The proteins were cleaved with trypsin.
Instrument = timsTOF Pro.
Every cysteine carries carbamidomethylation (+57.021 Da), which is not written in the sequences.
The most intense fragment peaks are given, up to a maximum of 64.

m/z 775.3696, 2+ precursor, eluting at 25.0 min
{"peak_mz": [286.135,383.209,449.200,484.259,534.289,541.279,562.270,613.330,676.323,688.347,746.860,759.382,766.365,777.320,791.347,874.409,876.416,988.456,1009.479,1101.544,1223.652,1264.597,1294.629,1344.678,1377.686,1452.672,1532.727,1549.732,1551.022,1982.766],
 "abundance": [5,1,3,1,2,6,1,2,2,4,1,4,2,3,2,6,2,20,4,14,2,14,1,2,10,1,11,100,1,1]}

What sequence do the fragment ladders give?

Precursor m/z 775.3696 at 2+ works out to 1548.725 Da neutral mass.

y series, C-terminal residue first, counted from water plus a proton (19.018):
y? 383.209: +364.191 = an unassigned stretch
y? 484.259: +101.050 = T
y? 541.279: +57.020 = G
y? 688.347: +147.068 = F
y? 759.382: +71.035 = A
y? 874.409: +115.027 = D
y? 988.456: +114.047 = N
y? 1101.544: +113.088 = L/I
y? 1264.597: +163.053 = Y
y? 1377.686: +113.089 = L/I
From the final y ion to the full peptide (MH+): 172.05 = perhaps D + G (order unknown)

b ions, from the N-terminus, starting at a proton (1.007):
b? 286.135: +285.128 = perhaps E + R (order unknown)
b? 449.200: +163.065 = Y
b? 676.323: +227.123 = perhaps A + R, or L/I + N, or Q + V (order unknown)
b? 791.347: +115.024 = D

From these steps alone: [172.05 Da]LYLNDAFGT[364.191 Da]. Leu and Ile weigh the same, so both are written L.

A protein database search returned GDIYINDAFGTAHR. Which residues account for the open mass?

The gap of 172.05 is GD, calculated 172.048.
The gap of 364.191 is AHR, calculated 364.197.
The peptide's calculated mass is 1548.732 Da.

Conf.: 0.99
Peaks accounted for:
b(3): 286.135
y(3): 383.209
b(4): 449.200
y(4): 484.259
y(5): 541.279
b(6): 676.323
y(6): 688.347
y(13)++: 746.860
y(7): 759.382
p-H2O++: 766.365
b(7): 791.347
y(8): 874.409
y(9): 988.456
y(10): 1101.544
y(11): 1264.597
y(12): 1377.686
p: 1549.732